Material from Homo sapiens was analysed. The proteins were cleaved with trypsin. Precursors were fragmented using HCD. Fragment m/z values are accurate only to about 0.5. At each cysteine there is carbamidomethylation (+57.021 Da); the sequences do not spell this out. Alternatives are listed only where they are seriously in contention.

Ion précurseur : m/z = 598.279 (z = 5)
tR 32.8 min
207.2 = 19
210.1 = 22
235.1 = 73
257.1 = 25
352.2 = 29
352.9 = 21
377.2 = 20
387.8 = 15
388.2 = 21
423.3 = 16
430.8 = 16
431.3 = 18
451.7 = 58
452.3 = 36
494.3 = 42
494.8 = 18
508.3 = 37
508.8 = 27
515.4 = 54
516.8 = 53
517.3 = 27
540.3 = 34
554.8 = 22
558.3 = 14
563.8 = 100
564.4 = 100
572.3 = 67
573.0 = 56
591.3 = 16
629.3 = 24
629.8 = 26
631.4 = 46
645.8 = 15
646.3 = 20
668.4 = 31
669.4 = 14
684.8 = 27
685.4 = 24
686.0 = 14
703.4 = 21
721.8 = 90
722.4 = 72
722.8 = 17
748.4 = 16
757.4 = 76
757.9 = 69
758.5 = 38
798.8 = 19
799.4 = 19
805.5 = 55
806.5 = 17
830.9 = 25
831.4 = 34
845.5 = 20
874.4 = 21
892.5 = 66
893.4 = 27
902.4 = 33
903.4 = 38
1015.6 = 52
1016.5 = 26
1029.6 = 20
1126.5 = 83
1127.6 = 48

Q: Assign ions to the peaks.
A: y(3)+ 377.2 | b(10)++ or y(8)++ 515.4 | y(4)+ 540.3 | y(9)++ 563.8 | y(5)+ 668.4 | y(5)+ 13C 669.4 | y(12)++ 721.8 | y(13)++ 757.4 | y(6)+ 805.5 | y(6)+ 13C 806.5 | y(14)++ 830.9 | y(7)-H2O+ 874.4 | y(7)+ 892.5 | y(7)+ 13C 893.4 | y(18)++ 1015.6 | y(8)+ or b(10)+ 1029.6 | y(9)+ 1126.5 | y(9)+ 13C 1127.6

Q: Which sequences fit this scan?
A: LAPSFSFHAAGLQM[+15.9949]AGQMPHSHQYSDR [98%]

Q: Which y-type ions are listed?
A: y3, y4, y5, y6, y7, y9, y12, y13, y14 and y18.

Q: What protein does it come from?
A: Dual specificity tyrosine-phosphorylation-regulated kinase 1A (DYRK1A, Q13627), residues 17 to 43.